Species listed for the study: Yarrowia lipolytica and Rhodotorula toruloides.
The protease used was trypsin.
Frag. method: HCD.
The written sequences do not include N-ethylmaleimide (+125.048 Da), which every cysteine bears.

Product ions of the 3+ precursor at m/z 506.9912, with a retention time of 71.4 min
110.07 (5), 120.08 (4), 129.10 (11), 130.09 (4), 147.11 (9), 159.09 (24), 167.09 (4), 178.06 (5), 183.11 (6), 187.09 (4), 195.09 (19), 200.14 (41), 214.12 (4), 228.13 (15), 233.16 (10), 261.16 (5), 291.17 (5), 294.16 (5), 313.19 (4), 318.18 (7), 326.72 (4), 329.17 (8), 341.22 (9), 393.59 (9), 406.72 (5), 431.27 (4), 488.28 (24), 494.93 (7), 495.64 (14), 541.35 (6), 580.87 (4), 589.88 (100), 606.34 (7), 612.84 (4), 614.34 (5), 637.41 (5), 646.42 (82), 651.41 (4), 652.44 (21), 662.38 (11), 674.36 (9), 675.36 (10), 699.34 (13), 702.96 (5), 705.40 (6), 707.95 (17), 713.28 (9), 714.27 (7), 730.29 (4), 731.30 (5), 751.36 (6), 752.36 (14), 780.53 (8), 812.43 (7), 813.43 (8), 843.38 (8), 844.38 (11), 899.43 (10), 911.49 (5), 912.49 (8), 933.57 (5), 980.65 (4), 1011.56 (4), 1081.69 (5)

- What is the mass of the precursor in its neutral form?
  1517.952 Da. Working: subtract the proton mass 1.00728 from the m/z, then multiply by 3.

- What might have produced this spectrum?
  1. NLLPTSIKPPVLVK, probability 0.99

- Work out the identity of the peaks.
  m/z 147.11: y1
m/z 652.44: y6
m/z 326.72: y6++
m/z 780.53: y7
m/z 980.65: y9
m/z 1081.69: y10
m/z 541.35: y10++
m/z 589.88: y11++
m/z 393.59: y11+++
m/z 646.42: y12++
m/z 702.96: y13++
m/z 228.13: b2
m/z 341.22: b3
m/z 129.10: y1-H2O
m/z 130.09: y1-NH3
m/z 580.87: y11-H2O++
m/z 637.41: y12-H2O++
m/z 200.14: a2
Likely co-fragmented peptide: GHVNVVVIGHVDSGK, 3+, precursor 506.28. Ions: b2 195.09, y3 291.17, b3 294.16, b6 606.34, y7 699.34, b7 705.40, y8 812.43, y9 911.49